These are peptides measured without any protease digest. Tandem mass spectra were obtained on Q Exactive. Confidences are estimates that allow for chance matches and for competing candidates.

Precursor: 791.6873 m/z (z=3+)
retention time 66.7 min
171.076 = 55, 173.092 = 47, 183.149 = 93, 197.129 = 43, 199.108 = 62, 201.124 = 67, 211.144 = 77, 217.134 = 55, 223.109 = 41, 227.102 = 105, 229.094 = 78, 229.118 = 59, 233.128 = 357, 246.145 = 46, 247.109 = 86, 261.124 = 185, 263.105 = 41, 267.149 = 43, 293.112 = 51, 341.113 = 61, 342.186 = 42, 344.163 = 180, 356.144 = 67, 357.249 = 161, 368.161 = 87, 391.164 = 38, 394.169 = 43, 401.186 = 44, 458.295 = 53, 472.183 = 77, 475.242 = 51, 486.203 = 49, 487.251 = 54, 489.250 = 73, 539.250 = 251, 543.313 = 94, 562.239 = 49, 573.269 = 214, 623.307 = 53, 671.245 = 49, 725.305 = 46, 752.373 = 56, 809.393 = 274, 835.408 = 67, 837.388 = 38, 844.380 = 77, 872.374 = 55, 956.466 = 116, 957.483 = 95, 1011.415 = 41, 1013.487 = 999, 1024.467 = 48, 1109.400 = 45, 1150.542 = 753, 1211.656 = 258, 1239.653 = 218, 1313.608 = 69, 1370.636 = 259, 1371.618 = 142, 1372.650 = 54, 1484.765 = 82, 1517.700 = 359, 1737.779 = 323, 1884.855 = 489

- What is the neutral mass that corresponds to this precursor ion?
  A neutral mass of 2372.040 Da follows from (m/z − 1.00728) × 3.

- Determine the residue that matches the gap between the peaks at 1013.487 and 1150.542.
  The gap equals 137.055 and corresponds to histidine (H), which has a residue mass of 137.059.

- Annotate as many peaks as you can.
  539.250 [y4], 752.373 [y6], 809.393 [y7], 956.466 [y8], 1013.487 [y9], 1150.542 [y10], 1313.608 [y11], 1370.636 [y12], 1517.700 [y13], 1737.779 [y15], 1884.855 [y16], 1024.467 [y17^2], 229.094 [b3], 472.183 [b5-NH3], 233.128 [int PY-CO], 261.124 [int PY], 368.161 [int YFG]

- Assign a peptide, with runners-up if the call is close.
  1. GGNPYFGYFGYHGFGGRPPYY (99%)

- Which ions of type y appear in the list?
  y4, y6, y7, y8, y9, y10, y11, y12, y13, y15, y16 and y17.